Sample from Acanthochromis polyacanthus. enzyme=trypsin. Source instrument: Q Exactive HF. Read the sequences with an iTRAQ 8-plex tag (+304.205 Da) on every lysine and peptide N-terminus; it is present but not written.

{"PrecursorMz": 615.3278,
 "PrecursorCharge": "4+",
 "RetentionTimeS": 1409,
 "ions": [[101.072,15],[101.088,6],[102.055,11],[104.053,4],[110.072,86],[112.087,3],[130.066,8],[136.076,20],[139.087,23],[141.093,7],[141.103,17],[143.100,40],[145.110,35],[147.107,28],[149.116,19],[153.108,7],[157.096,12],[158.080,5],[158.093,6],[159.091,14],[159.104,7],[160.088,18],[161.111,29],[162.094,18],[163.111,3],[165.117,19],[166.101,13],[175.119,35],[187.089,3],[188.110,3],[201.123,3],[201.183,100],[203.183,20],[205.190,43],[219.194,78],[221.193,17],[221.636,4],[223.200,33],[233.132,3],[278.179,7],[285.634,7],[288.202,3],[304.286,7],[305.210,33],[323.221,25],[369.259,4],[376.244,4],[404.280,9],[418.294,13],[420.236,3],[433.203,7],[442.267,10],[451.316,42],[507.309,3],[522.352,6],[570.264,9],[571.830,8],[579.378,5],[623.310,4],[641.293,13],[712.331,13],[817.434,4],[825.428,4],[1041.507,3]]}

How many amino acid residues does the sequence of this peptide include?
15 amino acid residues.

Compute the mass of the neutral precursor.
2457.282 Da. Working: subtract the proton mass 1.00728 from the m/z, then multiply by 4.

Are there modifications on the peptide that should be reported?
Modifications to report: none.

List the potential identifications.
KFEEFQTDLAAHEER
Certainty: 99%
Also possible: none found

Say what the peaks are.
y1 = 175.119, y3 = 433.203, y4 = 570.264, y4(2+) = 285.634, y5 = 641.293, y6 = 712.331, y7 = 825.428, y9 = 1041.507, b1(2+) = 369.259, b3(2+) = 507.309, b4(2+) = 571.830, b8(2+) = 817.434, y1-NH3 = 158.093, immonium Q = 101.072, immonium E = 102.055, immonium H = 110.072, immonium R-NH3 = 112.087, whole tag = 305.210

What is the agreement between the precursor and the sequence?
Expected m/z 615.3260; deviation +2.9 ppm.

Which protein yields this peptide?
Spectrin alpha chain, non-erythrocytic 1 (A0A3Q1EVZ1), residues 190 to 204.